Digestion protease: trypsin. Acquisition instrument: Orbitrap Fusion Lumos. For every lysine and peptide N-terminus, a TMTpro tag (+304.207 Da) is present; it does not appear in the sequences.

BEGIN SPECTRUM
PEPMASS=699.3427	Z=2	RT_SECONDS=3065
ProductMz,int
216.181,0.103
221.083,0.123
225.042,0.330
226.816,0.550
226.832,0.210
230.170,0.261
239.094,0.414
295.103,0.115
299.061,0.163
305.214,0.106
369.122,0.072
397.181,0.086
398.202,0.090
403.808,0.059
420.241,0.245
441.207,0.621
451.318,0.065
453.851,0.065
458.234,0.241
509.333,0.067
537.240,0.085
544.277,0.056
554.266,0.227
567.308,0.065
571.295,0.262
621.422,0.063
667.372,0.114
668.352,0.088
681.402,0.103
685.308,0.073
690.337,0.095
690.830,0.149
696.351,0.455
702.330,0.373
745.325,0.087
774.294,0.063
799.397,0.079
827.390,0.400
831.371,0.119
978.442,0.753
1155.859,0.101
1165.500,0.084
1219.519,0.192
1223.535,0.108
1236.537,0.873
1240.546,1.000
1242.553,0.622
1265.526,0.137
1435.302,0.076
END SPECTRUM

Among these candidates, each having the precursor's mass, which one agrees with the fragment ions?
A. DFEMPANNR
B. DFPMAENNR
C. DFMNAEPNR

Candidate A: DFEMPANNR.

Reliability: high
Interpreted peaks: 571.295 -> y5, 702.330 -> y6, 831.371 -> y7, 978.442 -> y8, 420.241 -> b1, 567.308 -> b2, 696.351 -> b3, 827.390 -> b4, 554.266 -> y5-NH3, 685.308 -> y6-NH3, 668.352 -> a3, 799.397 -> a4, 690.337 -> prec-H2O++, 690.830 -> prec-NH3++, 397.181 -> int. PANN, 305.214 -> intact tag